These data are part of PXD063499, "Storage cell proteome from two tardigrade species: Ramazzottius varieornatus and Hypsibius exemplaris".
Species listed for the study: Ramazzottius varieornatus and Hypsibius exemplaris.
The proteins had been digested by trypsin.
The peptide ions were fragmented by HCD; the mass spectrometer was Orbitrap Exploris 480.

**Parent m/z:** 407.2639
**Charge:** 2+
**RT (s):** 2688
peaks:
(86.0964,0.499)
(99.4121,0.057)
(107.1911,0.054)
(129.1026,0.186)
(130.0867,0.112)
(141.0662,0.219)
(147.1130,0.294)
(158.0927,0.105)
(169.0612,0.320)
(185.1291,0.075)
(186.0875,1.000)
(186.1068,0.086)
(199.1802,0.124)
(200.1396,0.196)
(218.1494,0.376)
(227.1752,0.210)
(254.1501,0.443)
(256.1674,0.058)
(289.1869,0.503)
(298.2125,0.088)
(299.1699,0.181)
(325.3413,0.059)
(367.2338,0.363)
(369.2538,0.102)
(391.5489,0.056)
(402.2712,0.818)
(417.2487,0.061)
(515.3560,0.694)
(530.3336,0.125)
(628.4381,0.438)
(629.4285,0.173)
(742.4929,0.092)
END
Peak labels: 147.1130: y(1); 218.1494: y(2); 289.1869: y(3); 402.2712: y(4); 515.3560: y(5); 628.4381: y(6); 186.0875: b(2); 299.1699: b(3); 129.1026: y(1)-H2O; 130.0867: y(1)-NH3; 200.1396: y(2)-H2O; 169.0612: b(2)-NH3; 158.0927: a(2); 185.1291: IA internal; 199.1802: LI-CO internal; 227.1752: LI internal; 256.1674: IAA internal; 298.2125: IIA internal; 86.0964: imm. L/I
Proposed sequence: ANLIIAAK 0.50 or ANIIIAAK 0.50
The sequence fits with Ile and with Leu.
Neutral mass: 812.513 Da